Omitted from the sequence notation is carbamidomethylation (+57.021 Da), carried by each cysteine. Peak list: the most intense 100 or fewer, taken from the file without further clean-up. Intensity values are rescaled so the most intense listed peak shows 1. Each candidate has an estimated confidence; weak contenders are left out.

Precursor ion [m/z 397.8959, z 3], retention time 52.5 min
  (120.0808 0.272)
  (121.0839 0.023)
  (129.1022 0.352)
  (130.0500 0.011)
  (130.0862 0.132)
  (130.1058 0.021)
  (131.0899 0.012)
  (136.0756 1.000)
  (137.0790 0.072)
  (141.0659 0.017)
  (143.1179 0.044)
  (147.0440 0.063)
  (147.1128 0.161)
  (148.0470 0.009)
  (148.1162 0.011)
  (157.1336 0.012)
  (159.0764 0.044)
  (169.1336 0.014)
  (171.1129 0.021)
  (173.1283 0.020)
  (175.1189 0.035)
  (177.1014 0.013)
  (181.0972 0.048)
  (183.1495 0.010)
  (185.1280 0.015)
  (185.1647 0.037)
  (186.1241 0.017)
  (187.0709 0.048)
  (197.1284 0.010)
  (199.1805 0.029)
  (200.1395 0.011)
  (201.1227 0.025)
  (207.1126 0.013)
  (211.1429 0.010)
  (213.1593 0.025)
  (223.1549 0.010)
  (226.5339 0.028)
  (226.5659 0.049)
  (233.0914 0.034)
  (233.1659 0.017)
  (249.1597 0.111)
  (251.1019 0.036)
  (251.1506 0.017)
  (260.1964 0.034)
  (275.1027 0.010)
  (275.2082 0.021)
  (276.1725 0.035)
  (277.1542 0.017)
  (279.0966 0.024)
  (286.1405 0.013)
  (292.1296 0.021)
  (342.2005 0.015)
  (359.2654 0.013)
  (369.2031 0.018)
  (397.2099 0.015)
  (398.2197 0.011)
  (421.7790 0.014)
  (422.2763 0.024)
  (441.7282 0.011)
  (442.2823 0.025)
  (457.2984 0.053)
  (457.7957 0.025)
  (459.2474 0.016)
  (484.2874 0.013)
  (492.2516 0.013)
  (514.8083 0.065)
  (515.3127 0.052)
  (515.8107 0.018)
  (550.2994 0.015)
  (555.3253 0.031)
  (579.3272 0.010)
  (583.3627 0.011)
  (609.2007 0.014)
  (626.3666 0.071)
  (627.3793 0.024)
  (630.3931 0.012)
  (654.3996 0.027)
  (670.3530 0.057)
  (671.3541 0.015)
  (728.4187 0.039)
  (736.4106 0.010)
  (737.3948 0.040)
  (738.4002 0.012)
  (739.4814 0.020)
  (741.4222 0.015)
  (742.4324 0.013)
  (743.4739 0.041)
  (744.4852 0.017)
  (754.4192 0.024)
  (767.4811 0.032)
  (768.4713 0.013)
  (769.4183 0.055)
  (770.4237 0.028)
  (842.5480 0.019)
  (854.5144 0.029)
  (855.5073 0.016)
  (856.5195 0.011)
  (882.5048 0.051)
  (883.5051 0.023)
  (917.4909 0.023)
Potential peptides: {"YDAVIRDVLK": 0.99}
Molecular formula: C54H90N14O16
Error: -0.0 ppm
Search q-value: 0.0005
Protein match: ABC-type dipeptide transport system, periplasmic component (Ferpe_2007, H9UEW1)
Position in protein: 383-392
Organism: Fervidobacterium pennivorans
Precursor neutral mass: 1190.666 Da
Termini: one end was not made by the enzyme
Matched peaks: 136.0756 imm(Y), 129.1022 y1-18, 147.1128 y1, 130.0862 y1-17, 137.0790 imm(Y) M+1, 514.8083 y9(2+), 457.2984 y8(2+), 515.3127 y9(2+) M+1, 187.0709 int DA, 143.1179 int AV-28, 159.0764 int DA-28, 743.4739 y6, 185.1647 int VI-28, 251.1019 a2, 260.1964 y2, 457.7957 y8(2+) M+1, 213.1593 int VI, 279.0966 b2, 171.1129 int AV, 130.1058 y1-18 M+1, 842.5480 y7, 515.8107 y9(2+) M+2, 421.7790 y7(2+), 286.1405 int DAV, 359.2654 y3, 484.2874 int VIRD, 630.3931 y5, 131.0899 y1-17 M+1, 148.1162 y1 M+1

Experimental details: Sample organism: Fervidobacterium pennivorans DSM 9078. Recorded for this sample: strain: DSM 9078; genome: CP003260. Proteolysis: trypsin. The spectra were recorded on Orbitrap Exploris 480.